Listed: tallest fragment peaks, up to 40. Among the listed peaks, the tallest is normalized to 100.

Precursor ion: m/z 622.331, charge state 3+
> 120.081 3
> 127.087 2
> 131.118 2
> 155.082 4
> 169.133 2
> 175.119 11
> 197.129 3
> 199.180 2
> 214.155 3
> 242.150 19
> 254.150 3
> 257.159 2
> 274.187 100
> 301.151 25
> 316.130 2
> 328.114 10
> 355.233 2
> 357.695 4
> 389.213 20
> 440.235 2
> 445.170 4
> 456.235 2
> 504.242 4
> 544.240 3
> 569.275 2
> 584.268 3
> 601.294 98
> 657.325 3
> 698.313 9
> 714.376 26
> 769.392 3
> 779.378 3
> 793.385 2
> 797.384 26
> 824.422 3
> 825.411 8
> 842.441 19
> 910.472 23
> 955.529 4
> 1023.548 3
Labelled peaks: y2 (274.187); y5 (601.294); b7 (797.384); y6 (714.376); y5++ (301.151); b8 (910.472); y3 (389.213); int(LQ) (242.150); y7 (842.441); y1 (175.119); int(PDD) (328.114); b6 (698.313); y7-NH3 (825.411); b2 (155.082); y4 (504.242); y8 (955.529); y6++ (357.695); int(WEE) (445.170); int(PV) (197.129); y7-H2O (824.422); int(VWEE) (544.240); b3 (254.150); y5-NH3 (584.268); int(LQ-CO) (214.155); a7 (769.392); b9 (1023.548); b7-H2O (779.378); int(WE) (316.130); y2-NH3 (257.159); b5 (569.275); int(PV-CO) (169.133); b4 (440.235); int(ILQ) (355.233); a2 (127.087)
Assignment: GPVWEEVILQLPDDVR (99%)
Calculated mass: 1863.9731 Da | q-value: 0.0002 | From protein: Probable helicase HelY (helY, P9WMR1) | Protein positions: 143-158

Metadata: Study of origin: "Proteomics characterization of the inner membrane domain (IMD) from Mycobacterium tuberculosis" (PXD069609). Sampled organism(s): Mycobacterium tuberculosis TBR27. Membrane domains of Mycobacterium tuberculosis were separated by sucrose density gradient into the inner membrane domain (IMD) and the conventional plasma membrane-cell wall fraction (PM-CW). Proteomes were compared in biological triplicates. A separate IP experiment used PyrD-HA to purify IMD vesicles, with wild-type as negative control. Conditions of this sample: material: inner membrane domain fraction; medium: Middlebrook 7H9 with OADC. The digestion used trypsin. MS used: Q Exactive.